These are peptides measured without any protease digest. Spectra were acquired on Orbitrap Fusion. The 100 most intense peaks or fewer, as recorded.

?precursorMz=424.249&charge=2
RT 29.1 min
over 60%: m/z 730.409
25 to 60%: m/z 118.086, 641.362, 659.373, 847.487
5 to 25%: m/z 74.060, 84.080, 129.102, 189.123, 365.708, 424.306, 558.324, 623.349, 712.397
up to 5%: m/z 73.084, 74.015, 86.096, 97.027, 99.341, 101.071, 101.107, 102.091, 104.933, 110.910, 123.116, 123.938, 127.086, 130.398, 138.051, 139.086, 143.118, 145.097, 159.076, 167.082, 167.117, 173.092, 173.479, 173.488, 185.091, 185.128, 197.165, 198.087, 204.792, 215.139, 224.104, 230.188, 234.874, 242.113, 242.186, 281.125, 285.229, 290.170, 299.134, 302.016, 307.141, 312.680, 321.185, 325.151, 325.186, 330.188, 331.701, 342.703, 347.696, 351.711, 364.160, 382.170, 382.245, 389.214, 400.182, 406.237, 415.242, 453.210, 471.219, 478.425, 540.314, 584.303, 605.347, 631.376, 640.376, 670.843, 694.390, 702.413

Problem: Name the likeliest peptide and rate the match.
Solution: KLGTGTTAV (0.95)

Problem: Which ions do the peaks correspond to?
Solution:
- 74.060: T immonium
- 84.080: K-NH3 immonium
- 86.096: L/I immonium
- 101.107: a1
- 118.086: y1
- 145.097: int TA-CO
- 159.076: int GT
- 173.092: int TA
- 189.123: y2
- 242.186: b2
- 290.170: y3
- 321.185: b7-H2O++
- 330.188: b7++
- 365.708: b8++
- 382.245: b4-H2O
- 415.242: precursor-H2O++
- 540.314: b6-H2O
- 558.324: b6
- 631.376: a7
- 641.362: b7-H2O
- 659.373: b7
- 702.413: a8
- 712.397: b8-H2O
- 730.409: b8
- 847.487: precursor

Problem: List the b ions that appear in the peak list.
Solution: b2, b6, b7 and b8.

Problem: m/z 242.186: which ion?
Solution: The identity of the m/z 242.186 peak is b2: the first 2 residues (KL), charge 1+.

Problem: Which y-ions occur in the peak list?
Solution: y1, y2 and y3.

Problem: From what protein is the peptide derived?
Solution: Histone-lysine N-methyltransferase ASH1L (ASH1L, Q9NR48), residues 307 to 315.